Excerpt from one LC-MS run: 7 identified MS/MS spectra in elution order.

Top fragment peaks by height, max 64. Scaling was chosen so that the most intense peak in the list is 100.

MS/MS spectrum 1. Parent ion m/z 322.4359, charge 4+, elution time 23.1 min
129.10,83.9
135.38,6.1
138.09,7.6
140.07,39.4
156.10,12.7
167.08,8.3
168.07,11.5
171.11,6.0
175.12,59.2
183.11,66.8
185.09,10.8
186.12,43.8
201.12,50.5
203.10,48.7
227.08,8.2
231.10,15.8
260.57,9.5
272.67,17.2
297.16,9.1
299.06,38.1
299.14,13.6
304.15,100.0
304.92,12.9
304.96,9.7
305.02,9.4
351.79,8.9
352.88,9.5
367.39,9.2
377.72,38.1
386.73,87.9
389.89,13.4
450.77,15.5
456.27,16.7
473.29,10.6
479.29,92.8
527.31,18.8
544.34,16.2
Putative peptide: TEVGKEVAAARR
Match confidence: 99%
Competing matches: none
What each peak is:
175.12  y1+
473.29  y4+
544.34  y5+
272.67  y5++
386.73  y7++
450.77  y8++
479.29  y9++
352.88  y10+++
231.10  b2+
456.27  y4-NH3+
527.31  y5-NH3+
377.72  y7-H2O++
203.10  a2+
171.11  internal VA
186.12  internal GK

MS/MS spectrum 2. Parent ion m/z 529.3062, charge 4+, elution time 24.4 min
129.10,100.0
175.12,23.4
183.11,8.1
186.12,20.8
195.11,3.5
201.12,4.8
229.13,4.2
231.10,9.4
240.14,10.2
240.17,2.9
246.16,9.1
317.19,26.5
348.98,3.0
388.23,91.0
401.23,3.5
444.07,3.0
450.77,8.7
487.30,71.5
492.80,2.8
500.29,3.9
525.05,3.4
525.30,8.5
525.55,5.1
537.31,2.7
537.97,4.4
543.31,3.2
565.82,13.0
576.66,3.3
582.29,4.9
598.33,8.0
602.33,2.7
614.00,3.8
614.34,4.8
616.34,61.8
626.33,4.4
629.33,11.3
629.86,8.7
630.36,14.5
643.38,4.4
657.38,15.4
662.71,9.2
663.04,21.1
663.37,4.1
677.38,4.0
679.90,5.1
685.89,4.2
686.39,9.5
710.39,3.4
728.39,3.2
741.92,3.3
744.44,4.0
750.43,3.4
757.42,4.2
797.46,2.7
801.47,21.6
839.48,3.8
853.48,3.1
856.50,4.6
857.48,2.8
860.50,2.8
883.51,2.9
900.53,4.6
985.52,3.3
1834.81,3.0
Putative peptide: KKENEKVKTEVGKEVAAAR
Match confidence: 99%
Competing matches: none
What each peak is:
175.12  y1+
246.16  y2+
317.19  y3+
388.23  y4+
487.30  y5+
616.34  y6+
744.44  y7+
801.47  y8+
401.23  y8++
900.53  y9+
450.77  y9++
565.82  y11++
629.86  y12++
662.71  y18+++
129.10  b2++
500.29  b4+
629.33  b5+
757.42  b6+
856.50  b7+
492.80  b8++
657.38  b11++
685.89  b12++
543.31  b14+++
229.13  y2-NH3+
598.33  y6-H2O+
883.51  y9-NH3+
240.17  b2-NH3+
839.48  b7-NH3+
677.38  b12-NH3++
525.05  prec-NH3++++
186.12  internal GK
231.10  internal TE
663.04  y18+++ isotope

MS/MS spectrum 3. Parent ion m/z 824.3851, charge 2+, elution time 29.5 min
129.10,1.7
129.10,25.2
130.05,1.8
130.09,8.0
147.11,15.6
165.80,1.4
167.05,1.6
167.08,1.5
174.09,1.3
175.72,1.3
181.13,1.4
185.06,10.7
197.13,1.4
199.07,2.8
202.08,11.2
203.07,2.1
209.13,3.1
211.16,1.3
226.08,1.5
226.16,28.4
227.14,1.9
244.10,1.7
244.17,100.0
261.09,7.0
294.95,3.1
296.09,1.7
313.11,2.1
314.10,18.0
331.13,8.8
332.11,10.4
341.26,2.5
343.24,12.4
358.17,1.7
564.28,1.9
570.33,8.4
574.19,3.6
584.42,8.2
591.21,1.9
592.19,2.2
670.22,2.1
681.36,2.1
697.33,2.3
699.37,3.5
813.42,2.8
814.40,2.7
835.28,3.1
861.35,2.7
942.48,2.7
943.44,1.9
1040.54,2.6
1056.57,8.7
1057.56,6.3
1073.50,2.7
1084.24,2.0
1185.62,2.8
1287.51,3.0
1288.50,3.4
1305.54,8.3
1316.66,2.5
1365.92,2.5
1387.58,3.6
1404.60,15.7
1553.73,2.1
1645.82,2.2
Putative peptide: N(+0.98)SEMENENDKIVPK
Match confidence: 95%
Competing matches: none
What each peak is:
147.11  y1+
244.17  y2+
343.24  y3+
584.42  y5+
1056.57  y9+
1185.62  y10+
1316.66  y11+
203.07  b2+
332.11  b3+
592.19  b5+
835.28  b7+
1305.54  b11+
1404.60  b12+
129.10  y1-H2O+
130.09  y1-NH3+
226.16  y2-H2O+
227.14  y2-NH3+
185.06  b2-H2O+
314.10  b3-H2O+
574.19  b5-H2O+
1287.51  b11-H2O+
1288.50  b11-NH3+
1387.58  b12-NH3+
197.13  internal VP
226.08  internal EN-H2O
244.10  internal EN
261.09  internal EM
341.26  internal KIV
358.17  internal NDK

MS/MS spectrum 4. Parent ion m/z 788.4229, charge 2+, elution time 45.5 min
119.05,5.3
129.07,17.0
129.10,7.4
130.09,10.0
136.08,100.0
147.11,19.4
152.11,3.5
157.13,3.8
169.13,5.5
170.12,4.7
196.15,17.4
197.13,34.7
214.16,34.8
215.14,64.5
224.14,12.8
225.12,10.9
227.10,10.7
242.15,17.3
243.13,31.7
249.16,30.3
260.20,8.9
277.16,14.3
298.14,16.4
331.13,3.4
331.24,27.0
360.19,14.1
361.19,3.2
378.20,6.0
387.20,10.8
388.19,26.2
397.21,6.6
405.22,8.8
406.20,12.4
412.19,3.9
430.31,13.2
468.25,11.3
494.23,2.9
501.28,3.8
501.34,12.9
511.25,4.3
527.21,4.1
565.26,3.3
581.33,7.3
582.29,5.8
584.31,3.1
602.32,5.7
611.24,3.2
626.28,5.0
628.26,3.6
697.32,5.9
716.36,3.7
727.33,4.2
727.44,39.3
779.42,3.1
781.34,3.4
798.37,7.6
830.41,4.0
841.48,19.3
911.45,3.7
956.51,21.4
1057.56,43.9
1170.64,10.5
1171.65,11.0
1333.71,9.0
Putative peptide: QIYLTDNPEAVAIK selected as M+1
Match confidence: 90%
Competing matches: none
What each peak is:
147.11  y1+
260.20  y2+
331.24  y3+
430.31  y4+
501.34  y5+
727.44  y7+
841.48  y8+
956.51  y9+
1057.56  y10+
1170.64  y11+
1333.71  y12+
242.15  b2+
405.22  b3+
129.10  y1-H2O+
130.09  y1-NH3+
224.14  b2-H2O+
225.12  b2-NH3+
387.20  b3-H2O+
388.19  b3-NH3+
501.28  b4-NH3+
602.32  b5-NH3+
716.36  b6-H2O+
830.41  b7-H2O+
214.16  a2+
779.42  prec-NH3++
197.13  internal LT-H2O
215.14  internal LT
227.10  internal PE
249.16  internal IY-CO
277.16  internal IY
298.14  internal PEA
331.13  internal TDN
360.19  internal YLT-H2O
378.20  internal YLT
397.21  internal PEAV
412.19  internal NPEA
468.25  internal PEAVA
581.33  internal PEAVAI
136.08  imm. Y
1171.65  y11+ isotope

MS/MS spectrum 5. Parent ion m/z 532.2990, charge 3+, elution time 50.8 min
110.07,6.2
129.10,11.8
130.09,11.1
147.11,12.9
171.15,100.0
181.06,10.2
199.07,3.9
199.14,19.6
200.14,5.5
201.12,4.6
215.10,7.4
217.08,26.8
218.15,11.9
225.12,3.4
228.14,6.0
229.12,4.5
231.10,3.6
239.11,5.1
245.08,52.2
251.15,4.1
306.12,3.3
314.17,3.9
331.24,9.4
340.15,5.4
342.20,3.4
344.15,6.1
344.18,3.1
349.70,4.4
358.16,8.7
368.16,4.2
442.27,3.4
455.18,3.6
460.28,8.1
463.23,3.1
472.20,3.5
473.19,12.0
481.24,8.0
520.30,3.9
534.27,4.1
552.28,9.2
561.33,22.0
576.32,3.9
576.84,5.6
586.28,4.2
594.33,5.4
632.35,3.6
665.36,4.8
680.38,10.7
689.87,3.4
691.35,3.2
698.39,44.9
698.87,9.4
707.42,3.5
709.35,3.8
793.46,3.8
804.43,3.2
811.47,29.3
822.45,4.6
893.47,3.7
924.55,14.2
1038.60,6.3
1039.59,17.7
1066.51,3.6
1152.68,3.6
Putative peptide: VVDELN(+0.98)LLHTELAK
Match confidence: 99%
Competing matches: none
What each peak is:
147.11  y1+
218.15  y2+
331.24  y3+
460.28  y4+
561.33  y5+
698.39  y6+
349.70  y6++
811.47  y7+
924.55  y8+
1039.59  y9+
520.30  y9++
576.84  y10++
698.87  y12++
199.14  b2+
314.17  b3+
129.10  y1-H2O+
130.09  y1-NH3+
200.14  y2-H2O+
201.12  y2-NH3+
442.27  y4-H2O+
680.38  y6-H2O+
793.46  y7-H2O+
632.35  y11-H2O++
689.87  y12-H2O++
171.15  a2+
215.10  internal VD
217.08  internal DE-CO
229.12  internal LN(+0.98)
231.10  internal TE
239.11  internal HT
245.08  internal DE
251.15  internal LH
340.15  internal DEL-H2O
342.20  internal LN(+0.98)L
344.15  internal VDE
344.18  internal TEL
358.16  internal DEL
368.16  internal HTE
473.19  internal DELN(+0.98)
481.24  internal LHTE
110.07  imm. H

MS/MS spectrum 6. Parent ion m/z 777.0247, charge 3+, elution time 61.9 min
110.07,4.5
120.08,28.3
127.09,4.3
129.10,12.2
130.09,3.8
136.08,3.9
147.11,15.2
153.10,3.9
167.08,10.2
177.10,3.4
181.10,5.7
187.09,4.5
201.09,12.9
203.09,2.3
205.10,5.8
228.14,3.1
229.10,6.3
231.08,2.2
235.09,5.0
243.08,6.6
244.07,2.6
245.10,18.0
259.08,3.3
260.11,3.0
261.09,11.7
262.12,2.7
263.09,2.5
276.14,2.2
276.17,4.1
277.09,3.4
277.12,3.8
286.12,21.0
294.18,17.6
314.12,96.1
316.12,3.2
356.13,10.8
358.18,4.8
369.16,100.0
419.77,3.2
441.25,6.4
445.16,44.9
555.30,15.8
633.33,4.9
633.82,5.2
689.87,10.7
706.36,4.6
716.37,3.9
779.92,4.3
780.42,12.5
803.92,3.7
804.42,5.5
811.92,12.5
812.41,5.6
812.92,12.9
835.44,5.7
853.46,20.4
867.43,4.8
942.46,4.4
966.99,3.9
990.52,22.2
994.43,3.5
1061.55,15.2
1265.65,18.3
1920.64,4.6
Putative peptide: Q(+0.98)MAMMEPMIGFAHGQINFFK
Match confidence: 90%
Competing matches: none
What each peak is:
147.11  y1+
294.18  y2+
441.25  y3+
555.30  y4+
853.46  y7+
990.52  y8+
1061.55  y9+
1265.65  y11+
633.33  y11++
689.87  y12++
803.92  y14++
261.09  b2+
129.10  y1-H2O+
130.09  y1-NH3+
276.17  y2-H2O+
243.08  b2-H2O+
244.07  b2-NH3+
314.12  b3-H2O+
445.16  b4-H2O+
177.10  internal GF-CO
203.09  internal MA
205.10  internal GF
228.14  internal IN
229.10  internal PM
235.09  internal MM-CO
263.09  internal MM
276.14  internal GFA
110.07  imm. H
120.08  imm. F
633.82  y11++ isotope
804.42  y14++ isotope

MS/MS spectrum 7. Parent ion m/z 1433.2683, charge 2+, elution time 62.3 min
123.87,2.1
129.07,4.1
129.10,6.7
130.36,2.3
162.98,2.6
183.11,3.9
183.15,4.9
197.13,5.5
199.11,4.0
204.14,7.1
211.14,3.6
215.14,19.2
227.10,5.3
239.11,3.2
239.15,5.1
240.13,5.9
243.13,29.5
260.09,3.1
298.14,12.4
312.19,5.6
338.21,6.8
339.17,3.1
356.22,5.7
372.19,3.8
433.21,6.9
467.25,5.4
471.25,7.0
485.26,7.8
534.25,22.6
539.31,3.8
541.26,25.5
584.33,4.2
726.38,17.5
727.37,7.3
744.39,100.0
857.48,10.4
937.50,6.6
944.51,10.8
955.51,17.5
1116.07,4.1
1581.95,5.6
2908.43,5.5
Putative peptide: EIIEVQKDPEALAQLMLSIPLTNDGK
Match confidence: 90%
Competing matches: none
What each peak is:
204.14  y2+
433.21  y4+
534.25  y5+
744.39  y7+
857.48  y8+
944.51  y9+
243.13  b2+
356.22  b3+
485.26  b4+
584.33  b5+
955.51  b8+
129.10  y1-H2O+
726.38  y7-H2O+
727.37  y7-NH3+
338.21  b3-H2O+
467.25  b4-H2O+
937.50  b8-H2O+
215.14  a2+
183.15  internal IP-CO
199.11  internal PE-CO
211.14  internal IP
227.10  internal PE
298.14  internal PEA
312.19  internal PLT
372.19  internal QKD
471.25  internal VQKD
541.26  internal PLTND

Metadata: Sample species: Homo sapiens. Digestion protease: trypsin. Fragmented using HCD.